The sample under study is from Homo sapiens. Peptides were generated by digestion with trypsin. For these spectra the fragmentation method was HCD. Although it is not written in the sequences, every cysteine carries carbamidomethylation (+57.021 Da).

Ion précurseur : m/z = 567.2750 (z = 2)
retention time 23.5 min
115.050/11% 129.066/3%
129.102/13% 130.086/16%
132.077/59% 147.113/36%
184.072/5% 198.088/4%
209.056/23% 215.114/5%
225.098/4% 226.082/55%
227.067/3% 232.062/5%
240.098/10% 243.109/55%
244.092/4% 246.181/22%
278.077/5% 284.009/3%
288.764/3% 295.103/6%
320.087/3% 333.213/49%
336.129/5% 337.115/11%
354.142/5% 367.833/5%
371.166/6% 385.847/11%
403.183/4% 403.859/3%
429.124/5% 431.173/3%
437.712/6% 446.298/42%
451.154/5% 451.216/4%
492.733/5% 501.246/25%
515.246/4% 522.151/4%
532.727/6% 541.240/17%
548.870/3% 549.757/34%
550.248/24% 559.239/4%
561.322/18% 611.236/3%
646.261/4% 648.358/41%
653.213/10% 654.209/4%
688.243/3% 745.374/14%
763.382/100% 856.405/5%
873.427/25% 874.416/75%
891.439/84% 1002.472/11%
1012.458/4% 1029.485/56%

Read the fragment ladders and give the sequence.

For precursor m/z 567.2750 and charge 2+: neutral mass 1132.535 Da.

y series read C-terminus first; origin at water plus a proton (19.018):
y1 147.113: +128.095 = K
y2 246.181: +99.068 = V
y3 333.213: +87.032 = S
y4 446.298: +113.085 = L/I
y5 561.322: +115.024 = D
y6 648.358: +87.036 = S
y7 763.382: +115.024 = D
y8 891.439: +128.057 = Q
How far from the last y ion to MH+? 242.10 = a gap that may be N + Q (this step gives no order)

The b ions, taken from the N-terminus, build up from a proton (1.007):
b2 243.109: +242.102 = a gap that may be N + Q (this step gives no order)
b3 371.166: +128.057 = Q

Partial sequence: {242.102}QDSDLSVK. Each L may be isoleucine.

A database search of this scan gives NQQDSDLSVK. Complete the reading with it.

NQ weighs 242.102, for the gap of 242.102.
Whole peptide: calculated 1132.536 Da, measured 1132.535.

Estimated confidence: 99%
Annotation: {"y7": 763.382, "y8": 891.439, "y8-NH3": 874.416, "b2": 243.109, "b2-NH3": 226.082, "y3": 333.213, "y4": 446.298, "y6": 648.358, "y1": 147.113, "y9-H2O 2+": 501.246, "y8-H2O": 873.427, "y2": 246.181, "y5": 561.322, "y1-NH3": 130.086, "y7-H2O": 745.374, "y1-H2O": 129.102, "y9-NH3": 1002.472, "b3": 371.166, "y8-NH3 2+": 437.712, "b3-NH3": 354.142, "a2": 215.114, "internal QD": 244.092, "b2-H2O": 225.098, "internal SDLS": 403.183, "internal DSDL": 431.173}